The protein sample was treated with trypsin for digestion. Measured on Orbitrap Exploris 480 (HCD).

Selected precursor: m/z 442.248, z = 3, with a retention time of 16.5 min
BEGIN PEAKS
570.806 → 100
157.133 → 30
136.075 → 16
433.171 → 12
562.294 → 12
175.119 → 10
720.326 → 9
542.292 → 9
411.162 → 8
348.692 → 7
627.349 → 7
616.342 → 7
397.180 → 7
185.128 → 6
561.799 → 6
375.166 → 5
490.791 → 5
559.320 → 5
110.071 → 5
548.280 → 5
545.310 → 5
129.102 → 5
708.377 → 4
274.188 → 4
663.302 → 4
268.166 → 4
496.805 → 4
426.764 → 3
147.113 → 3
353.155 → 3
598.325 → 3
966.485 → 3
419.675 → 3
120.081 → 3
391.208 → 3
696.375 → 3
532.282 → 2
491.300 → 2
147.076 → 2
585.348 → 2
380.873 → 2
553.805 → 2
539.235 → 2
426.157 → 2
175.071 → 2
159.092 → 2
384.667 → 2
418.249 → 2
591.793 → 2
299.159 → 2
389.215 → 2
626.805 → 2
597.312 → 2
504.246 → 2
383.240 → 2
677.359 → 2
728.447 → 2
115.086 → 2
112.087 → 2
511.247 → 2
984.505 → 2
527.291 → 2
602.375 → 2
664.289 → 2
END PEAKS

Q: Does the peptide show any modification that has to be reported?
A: The answer is no.

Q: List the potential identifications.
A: ALGCGAHLSALRR (99%)

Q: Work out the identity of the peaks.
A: imm H (110.07), imm R-NH3 (112.09), a2 (157.13), y1 (175.12), b2 (185.13), y11+++ (380.87), y7-NH3++ (418.25), y7++ (426.76), y9++ (490.79), y10++ (542.29), y11-H2O++ (561.80), y11-NH3++ (562.29), y11++ (570.81), y5-NH3 (585.35), y5 (602.38), y12++ (627.35)